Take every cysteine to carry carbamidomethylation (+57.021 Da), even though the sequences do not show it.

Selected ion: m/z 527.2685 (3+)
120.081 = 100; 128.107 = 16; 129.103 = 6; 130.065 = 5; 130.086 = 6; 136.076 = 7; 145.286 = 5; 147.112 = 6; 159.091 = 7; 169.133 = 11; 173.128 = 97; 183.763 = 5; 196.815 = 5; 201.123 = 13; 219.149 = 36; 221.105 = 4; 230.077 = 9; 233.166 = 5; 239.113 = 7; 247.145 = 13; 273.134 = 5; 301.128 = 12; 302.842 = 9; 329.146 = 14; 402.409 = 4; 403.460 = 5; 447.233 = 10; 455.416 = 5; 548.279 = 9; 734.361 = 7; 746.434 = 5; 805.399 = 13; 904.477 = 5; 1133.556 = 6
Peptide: SIFVNDVAWTHYK
Estimated probability: 99%
Modifications: none | Formula: C75H106N18O20 | Calculated monoisotopic mass: 1578.7831 Da | Share of listed intensity explained: 82% | Backbone bonds with an ion: 6 of 12 | From protein: Aminopeptidase N (pepN, B4EVC1) | Order not fixed by the main ion series: S1-I2, F3-V7, H11-Y12
Peak assignments: 120.08 is Imm-F; 129.10 is y1-18; 130.09 is y1-17; 136.08 is Imm-Y; 147.11 is y1; 159.09 is Imm-W; 173.13 is a2; 201.12 is b2; 219.15 is int FV-28; 221.11 is int TH-18; 230.08 is int ND; 239.11 is int TH; 247.15 is int FV; 273.13 is int HY-28; 301.13 is int HY; 329.15 is int VND; 447.23 is y3; 548.28 is y4; 734.36 is y5; 805.40 is y6; 1133.56 is b10

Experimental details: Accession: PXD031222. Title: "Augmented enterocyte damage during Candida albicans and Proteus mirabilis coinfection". Species in the dataset: Candida albicans and Proteus mirabilis HI4320. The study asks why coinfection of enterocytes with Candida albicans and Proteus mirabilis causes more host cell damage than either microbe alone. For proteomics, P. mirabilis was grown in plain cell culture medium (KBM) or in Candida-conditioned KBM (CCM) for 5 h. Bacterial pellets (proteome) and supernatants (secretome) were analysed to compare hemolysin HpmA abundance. Experimental condition: strain: HI4320; medium: KBM cell culture medium; treatment: none (unconditioned medium); time: 5 h. Peptides were generated by digestion with trypsin. Data acquired on Q Exactive HF.